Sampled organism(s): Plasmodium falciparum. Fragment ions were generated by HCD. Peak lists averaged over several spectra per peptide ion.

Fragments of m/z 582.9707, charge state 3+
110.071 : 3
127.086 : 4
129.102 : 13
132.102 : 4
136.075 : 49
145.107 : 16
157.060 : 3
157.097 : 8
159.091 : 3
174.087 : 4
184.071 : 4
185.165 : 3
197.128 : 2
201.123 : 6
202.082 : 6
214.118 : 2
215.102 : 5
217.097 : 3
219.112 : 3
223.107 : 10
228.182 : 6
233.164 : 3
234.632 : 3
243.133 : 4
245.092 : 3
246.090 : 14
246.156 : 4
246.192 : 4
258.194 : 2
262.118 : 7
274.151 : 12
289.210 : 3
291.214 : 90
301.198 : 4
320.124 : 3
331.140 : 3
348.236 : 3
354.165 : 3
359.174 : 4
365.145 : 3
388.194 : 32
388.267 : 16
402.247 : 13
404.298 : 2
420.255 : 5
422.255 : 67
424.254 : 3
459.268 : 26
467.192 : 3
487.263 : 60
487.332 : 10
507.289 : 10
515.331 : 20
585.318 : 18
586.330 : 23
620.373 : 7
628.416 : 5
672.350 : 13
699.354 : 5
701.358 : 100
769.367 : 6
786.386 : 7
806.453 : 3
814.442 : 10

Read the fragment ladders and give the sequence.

The 3+ precursor at m/z 582.9707 corresponds to a neutral mass of 1745.890 Da.

y-ion series, C-terminus onward, starting at 19.018 (water plus a proton):
y1 291.214: +272.196 = K(+144.10)
y2 422.255: +131.041 = M
y3 585.318: +163.063 = Y
y4 672.350: +87.032 = S
y5 786.386: +114.036 = N
Taking the last y ion from MH+ leaves 960.51 = a stretch that the mass alone does not identify

b series from the N-terminal end, starting value H+ (1.007):
b1 274.151: +273.144 = E with the terminal +144.10
b2 388.194: +114.043 = N
b3 487.263: +99.069 = V
b4 586.330: +99.067 = V
b5 701.358: +115.028 = D
b6 814.442: +113.084 = L/I

Joining the ladders at b 814.442 and y 786.386: 147.08 = F

This spectrum was matched to [iTRAQ4plex]-ENVVDIFNSYMK[iTRAQ4plex], which has a computed mass of 1745.890 Da. The mass differences alone cannot distinguish L from I.

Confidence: 0.99
Explained peaks: 136.075 [immonium Y] | 145.107 [intact tag] | 174.087 [internal NS-CO] | 184.071 [internal NS-H2O] | 202.082 [internal NS] | 214.118 [internal NV] | 215.102 [internal VD] | 246.156 [a1] | 262.118 [internal FN] | 274.151 [b1] | 291.214 [y1] | 365.145 [internal NSY] | 388.194 [b2] | 422.255 [y2] | 459.268 [a3] | 487.263 [b3] | 585.318 [y3] | 586.330 [b4] | 672.350 [y4] | 701.358 [b5] | 769.367 [y5-NH3] | 786.386 [y5] | 814.442 [b6]